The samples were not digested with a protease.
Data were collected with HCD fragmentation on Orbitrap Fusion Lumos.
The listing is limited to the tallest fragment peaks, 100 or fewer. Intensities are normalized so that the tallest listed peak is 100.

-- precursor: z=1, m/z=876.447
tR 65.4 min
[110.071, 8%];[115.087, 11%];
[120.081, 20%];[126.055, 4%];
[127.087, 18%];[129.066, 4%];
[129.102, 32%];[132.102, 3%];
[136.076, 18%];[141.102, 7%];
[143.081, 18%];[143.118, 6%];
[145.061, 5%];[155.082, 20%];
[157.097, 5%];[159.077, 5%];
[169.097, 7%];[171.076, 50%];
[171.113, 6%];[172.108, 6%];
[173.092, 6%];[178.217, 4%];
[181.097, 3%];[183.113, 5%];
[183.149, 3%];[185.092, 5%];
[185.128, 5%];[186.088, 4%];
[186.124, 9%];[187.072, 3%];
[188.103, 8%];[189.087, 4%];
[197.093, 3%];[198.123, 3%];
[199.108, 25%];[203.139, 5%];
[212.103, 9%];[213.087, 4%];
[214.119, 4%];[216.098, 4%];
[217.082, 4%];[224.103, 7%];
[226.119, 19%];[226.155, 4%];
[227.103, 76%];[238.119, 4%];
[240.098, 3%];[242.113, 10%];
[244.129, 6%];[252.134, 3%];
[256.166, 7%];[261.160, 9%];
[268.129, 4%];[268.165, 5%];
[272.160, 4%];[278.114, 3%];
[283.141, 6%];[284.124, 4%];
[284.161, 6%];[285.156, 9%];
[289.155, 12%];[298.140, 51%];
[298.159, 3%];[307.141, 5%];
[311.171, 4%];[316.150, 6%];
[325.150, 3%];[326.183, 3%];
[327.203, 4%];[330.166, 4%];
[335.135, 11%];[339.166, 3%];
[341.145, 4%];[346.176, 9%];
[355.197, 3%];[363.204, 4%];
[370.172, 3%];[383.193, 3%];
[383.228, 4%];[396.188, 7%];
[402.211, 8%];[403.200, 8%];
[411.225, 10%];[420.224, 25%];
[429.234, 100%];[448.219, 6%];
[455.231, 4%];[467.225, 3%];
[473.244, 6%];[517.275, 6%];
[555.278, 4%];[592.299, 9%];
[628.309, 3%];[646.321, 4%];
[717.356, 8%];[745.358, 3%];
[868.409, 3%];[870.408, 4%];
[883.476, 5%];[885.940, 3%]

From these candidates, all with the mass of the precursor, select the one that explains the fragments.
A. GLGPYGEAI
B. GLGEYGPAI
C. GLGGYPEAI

GLGGYPEAI, candidate C. Matched b and y ions per candidate: 4 for A, 4 for B and 8 for C.

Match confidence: 98%
Explained peaks: 132.102: y1; 203.139: y2; 429.234: y4; 592.299: y5; 171.113: b2; 285.156: b4; 448.219: b5; 745.358: b8; 185.128: y2-18; 411.225: y4-18; 143.118: a2; 420.224: a5; 717.356: a8; 136.076: immonium Y